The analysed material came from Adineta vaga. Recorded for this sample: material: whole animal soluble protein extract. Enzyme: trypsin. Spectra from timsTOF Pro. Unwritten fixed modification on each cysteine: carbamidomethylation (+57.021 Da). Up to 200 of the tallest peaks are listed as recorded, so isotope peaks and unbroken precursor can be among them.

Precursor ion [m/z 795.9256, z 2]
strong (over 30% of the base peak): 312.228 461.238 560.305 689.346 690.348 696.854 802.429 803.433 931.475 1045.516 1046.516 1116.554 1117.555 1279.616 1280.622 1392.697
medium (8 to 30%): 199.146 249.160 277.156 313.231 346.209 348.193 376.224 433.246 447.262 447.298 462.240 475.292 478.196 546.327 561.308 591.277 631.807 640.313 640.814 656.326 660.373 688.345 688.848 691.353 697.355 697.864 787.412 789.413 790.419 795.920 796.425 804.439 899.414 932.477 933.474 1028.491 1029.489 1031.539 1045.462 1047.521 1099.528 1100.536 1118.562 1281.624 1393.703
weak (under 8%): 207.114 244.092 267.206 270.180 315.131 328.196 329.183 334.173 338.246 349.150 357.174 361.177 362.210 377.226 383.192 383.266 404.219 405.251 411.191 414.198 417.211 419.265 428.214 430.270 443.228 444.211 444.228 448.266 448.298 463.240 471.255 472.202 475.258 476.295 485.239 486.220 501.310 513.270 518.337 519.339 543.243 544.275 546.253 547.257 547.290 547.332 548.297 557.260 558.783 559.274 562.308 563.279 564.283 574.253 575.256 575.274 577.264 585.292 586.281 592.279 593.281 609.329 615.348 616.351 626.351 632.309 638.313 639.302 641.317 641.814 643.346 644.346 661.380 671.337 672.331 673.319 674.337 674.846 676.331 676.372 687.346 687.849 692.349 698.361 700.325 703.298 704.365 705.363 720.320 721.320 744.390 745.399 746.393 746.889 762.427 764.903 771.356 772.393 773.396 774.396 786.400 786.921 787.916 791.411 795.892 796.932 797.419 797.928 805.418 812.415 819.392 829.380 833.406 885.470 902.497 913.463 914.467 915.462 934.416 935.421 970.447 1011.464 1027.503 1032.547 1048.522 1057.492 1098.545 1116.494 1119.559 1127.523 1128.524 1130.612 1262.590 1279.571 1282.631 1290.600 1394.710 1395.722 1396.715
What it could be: no confident match